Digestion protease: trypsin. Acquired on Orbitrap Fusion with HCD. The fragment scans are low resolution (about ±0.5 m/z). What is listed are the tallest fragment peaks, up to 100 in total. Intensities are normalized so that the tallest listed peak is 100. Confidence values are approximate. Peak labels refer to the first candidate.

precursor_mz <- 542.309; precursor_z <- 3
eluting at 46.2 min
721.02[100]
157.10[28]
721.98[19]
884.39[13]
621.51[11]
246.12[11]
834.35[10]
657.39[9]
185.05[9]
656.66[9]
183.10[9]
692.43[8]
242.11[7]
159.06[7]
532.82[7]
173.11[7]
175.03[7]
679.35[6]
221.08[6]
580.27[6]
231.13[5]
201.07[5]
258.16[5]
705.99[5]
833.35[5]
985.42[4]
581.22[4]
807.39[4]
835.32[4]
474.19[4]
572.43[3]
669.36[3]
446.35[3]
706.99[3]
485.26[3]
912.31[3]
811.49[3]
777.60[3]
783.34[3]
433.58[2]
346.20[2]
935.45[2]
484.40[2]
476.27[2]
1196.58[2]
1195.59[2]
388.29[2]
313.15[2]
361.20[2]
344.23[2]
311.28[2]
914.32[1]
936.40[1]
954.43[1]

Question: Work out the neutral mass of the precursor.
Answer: 1623.905 Da [(m/z − 1.00728) × 3].

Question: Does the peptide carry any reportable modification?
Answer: None to report.

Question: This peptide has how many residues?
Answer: 15 residues.

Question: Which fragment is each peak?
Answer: 175.03: y1 | 246.12: y2 | 621.51: y10++ | 656.66: y11++ | 692.43: y12++ | 721.02: y13++ | 777.60: y14++ | 185.05: b2 | 242.11: b3 | 313.15: b4 | 485.26: y4-H2O | 884.39: y7-NH3 | 157.10: a2 or y1-H2O

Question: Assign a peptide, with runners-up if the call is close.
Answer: ALGAAVQLLREQEAR
Estimated probability: 99%
Could also be: n/a

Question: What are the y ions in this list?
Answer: y1, y2, y10, y11, y12, y13 and y14.